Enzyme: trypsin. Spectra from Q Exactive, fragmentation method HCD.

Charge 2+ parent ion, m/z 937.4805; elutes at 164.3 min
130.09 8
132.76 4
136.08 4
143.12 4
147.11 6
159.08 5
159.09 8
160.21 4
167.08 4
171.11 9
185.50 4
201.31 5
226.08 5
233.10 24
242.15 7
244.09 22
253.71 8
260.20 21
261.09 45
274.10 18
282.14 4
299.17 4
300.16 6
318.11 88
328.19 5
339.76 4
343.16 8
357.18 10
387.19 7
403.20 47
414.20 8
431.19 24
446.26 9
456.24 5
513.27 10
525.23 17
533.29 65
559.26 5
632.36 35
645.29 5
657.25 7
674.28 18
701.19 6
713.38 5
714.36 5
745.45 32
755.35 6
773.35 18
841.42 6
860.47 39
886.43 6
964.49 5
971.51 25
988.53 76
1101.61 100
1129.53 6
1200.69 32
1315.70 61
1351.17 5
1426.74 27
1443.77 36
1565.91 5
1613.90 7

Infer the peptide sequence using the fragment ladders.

The precursor's neutral mass is 1872.946 Da, given m/z 937.4805 and charge 2+.

y fragments, read from the C-terminus, starting with one water and one proton (19.018):
y1 147.11: +128.09 = K
y2 260.20: +113.09 = L/I
y3 446.26: +186.06 = E(+57.02)
y4 533.29: +87.03 = S
y5 632.36: +99.07 = V
y6 745.45: +113.09 = L/I
y7 860.47: +115.02 = D
y8 988.53: +128.06 = Q
y9 1101.61: +113.08 = L/I
y10 1200.69: +99.08 = V
y11 1315.70: +115.01 = D
y12 1443.77: +128.07 = Q
What remains between the final y ion and the whole peptide (MH+)? 430.18 = an unresolved gap

The b series is read from the N-terminus and starts from a proton (1.007):
b2 261.09: +260.08 = a gap that fits E + M (order open)
b3 318.11: +57.02 = G
b4 431.19: +113.08 = L/I
b5 559.26: +128.07 = Q
b6 674.28: +115.02 = D
b7 773.35: +99.07 = V
b8 886.43: +113.08 = L/I
b10 1129.53: +243.10 = a gap that fits D + Q, or E + N, or G + W (order open)

Putting the steps together: (260.08 Da)GLQDVLQDLVSE[Carbamidomethyl]LK. This is not a full sequence. L stands for leucine or isoleucine, which have the same mass.

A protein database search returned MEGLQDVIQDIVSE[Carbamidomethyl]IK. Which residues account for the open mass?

260.08 = ME (calculated 260.083)
Whole peptide: calculated 1872.950 Da, measured 1872.946.

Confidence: 0.90
Interpreted peaks: y(1)-NH3 130.09 | int(GL-CO) 143.12 | y(1) 147.11 | int(GL) 171.11 | a(2) 233.10 | int(LQ) 242.15 | int(QD) 244.09 | y(2) 260.20 | b(2) 261.09 | int(SE[Carbamidomethyl]) 274.10 | int(GLQ) 299.17 | b(3) 318.11 | int(DVI) 328.19 | int(QDV) 343.16 | int(LQD) 357.18 | int(SE[Carbamidomethyl]I) 387.19 | a(4) 403.20 | int(GLQD) 414.20 | b(4) 431.19 | y(3) 446.26 | int(LQDV) 456.24 | y(4) 533.29 | b(5) 559.26 | y(5) 632.36 | b(6)-NH3 657.25 | b(6) 674.28 | y(12)-H2O^2 713.38 | y(6) 745.45 | b(7) 773.35 | y(7) 860.47 | b(8) 886.43 | y(8)-NH3 971.51 | y(8) 988.53 | y(9) 1101.61 | b(10) 1129.53 | y(10) 1200.69 | y(11) 1315.70 | y(12)-NH3 1426.74 | y(12) 1443.77